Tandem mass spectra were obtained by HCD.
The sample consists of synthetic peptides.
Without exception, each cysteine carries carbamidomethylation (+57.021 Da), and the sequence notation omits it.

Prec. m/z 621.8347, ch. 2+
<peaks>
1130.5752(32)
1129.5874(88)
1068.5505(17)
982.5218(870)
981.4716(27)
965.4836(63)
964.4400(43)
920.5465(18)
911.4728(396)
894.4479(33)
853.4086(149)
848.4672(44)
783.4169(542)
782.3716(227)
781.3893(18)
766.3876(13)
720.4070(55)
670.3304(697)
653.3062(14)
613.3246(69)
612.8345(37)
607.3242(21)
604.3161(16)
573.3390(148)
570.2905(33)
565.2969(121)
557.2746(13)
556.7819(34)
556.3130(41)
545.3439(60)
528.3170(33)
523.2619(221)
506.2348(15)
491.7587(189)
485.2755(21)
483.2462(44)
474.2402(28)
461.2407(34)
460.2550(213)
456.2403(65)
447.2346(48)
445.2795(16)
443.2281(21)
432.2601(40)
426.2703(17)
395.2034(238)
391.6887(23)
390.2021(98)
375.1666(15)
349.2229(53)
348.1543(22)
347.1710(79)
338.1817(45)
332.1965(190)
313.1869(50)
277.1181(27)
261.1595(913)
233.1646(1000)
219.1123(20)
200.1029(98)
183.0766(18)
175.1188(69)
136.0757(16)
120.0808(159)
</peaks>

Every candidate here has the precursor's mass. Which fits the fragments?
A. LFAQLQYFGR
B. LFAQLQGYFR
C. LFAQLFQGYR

Answer: C
For the b and y ions, the match counts are 14 for A, 14 for B and 18 for C.

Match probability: 99%
Peak assignments: 175.1188 [y1], 338.1817 [y2], 395.2034 [y3], 523.2619 [y4], 670.3304 [y5], 783.4169 [y6], 911.4728 [y7], 456.2403 [y7^2], 491.7587 [y8^2], 1129.5874 [y9], 565.2969 [y9^2], 261.1595 [b2], 332.1965 [b3], 460.2550 [b4], 573.3390 [b5], 720.4070 [b6], 848.4672 [b7], 1068.5505 [b9], 506.2348 [y4-17], 653.3062 [y5-17], 766.3876 [y6-17], 894.4479 [y7-17], 965.4836 [y8-17], 483.2462 [y8-17^2], 556.7819 [y9-17^2], 443.2281 [b4-17], 556.3130 [b5-17], 233.1646 [a2], 432.2601 [a4], 545.3439 [a5], 612.8345 [precursor-18^2], 613.3246 [precursor-17^2], 200.1029 [int AQ], 219.1123 [int FA], 313.1869 [int AQL], 347.1710 [int FAQ], 120.0808 [Imm-F], 136.0757 [Imm-Y]